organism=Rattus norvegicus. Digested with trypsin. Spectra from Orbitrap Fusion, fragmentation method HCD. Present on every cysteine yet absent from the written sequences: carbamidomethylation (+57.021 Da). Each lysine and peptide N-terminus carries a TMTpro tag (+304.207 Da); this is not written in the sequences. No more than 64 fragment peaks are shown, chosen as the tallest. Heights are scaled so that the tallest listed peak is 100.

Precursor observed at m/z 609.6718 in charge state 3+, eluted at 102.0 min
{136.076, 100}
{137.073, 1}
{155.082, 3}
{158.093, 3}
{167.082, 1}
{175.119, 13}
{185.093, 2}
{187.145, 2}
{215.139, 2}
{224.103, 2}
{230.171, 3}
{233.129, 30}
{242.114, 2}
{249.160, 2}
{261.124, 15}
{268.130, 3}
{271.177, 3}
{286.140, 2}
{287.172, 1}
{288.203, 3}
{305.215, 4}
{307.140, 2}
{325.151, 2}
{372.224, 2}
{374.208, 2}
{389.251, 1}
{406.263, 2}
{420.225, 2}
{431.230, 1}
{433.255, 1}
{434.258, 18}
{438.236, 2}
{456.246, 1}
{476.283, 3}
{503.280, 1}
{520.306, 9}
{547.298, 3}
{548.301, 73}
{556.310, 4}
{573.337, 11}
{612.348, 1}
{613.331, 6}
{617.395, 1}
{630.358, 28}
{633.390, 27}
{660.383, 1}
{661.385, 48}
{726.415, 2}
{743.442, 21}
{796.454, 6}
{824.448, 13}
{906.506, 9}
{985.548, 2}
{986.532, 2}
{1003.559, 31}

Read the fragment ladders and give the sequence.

The neutral mass of the precursor (m/z 609.6718, 3+) is 1825.994 Da.

y ions, from the C-terminus, starting at water plus a proton (19.018):
y1 175.119: +156.101 = R
y2 288.203: +113.084 = L/I
y3 389.251: +101.048 = T
y4 476.283: +87.032 = S
y5 573.337: +97.054 = P
y6 630.358: +57.021 = G
y7 743.442: +113.084 = L/I
y8 906.506: +163.064 = Y
y9 1003.559: +97.053 = P
Delta mass, final y ion to intact peptide (MH+): 823.44 = an open gap

b fragments, read from the N-terminus, starting with one proton (1.007):
b1 434.258: +433.251 = E with the terminal +304.21
b2 548.301: +114.043 = N
b3 661.385: +113.084 = L/I
b4 824.448: +163.063 = Y

Sequence matched: ENLYPYLGPSTLR (theoretical mass 1825.990 Da). The masses do not tell L from I, so that choice is not read from the ladders.

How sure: 99%
Explained peaks: imm Y at 136.076, b_2 at 548.301, b_3 at 661.385, y_9 at 1003.559, internal-YP-CO at 233.129, y_6 at 630.358, a_3 at 633.390, y_7 at 743.442, b_1 at 434.258, internal-YP at 261.124, b_4 at 824.448, y_1 at 175.119, y_5 at 573.337, a_2 at 520.306, y_8 at 906.506, a_4 at 796.454, y_6-NH3 at 613.331, cleaved tag at 305.215, y_5-NH3 at 556.310, internal-PST-H2O at 268.130, y_1-NH3 at 158.093, internal-GP at 155.082, y_2 at 288.203, y_4 at 476.283, y_2-NH3 at 271.177, a_1 at 406.263, internal-LYP at 374.208, internal-PST at 286.140, y_7-NH3 at 726.415, internal-TL at 215.139, y_9-NH3 at 986.532, internal-TL-CO at 187.145, internal-GPS at 242.114, internal-GPS-H2O at 224.103, y_7^2 at 372.224, y_9-H2O at 985.548, internal-PS at 185.093, internal-PYLG at 431.230, y_6-H2O at 612.348, y_3 at 389.251, y_5^2 at 287.172, internal-PS-H2O at 167.082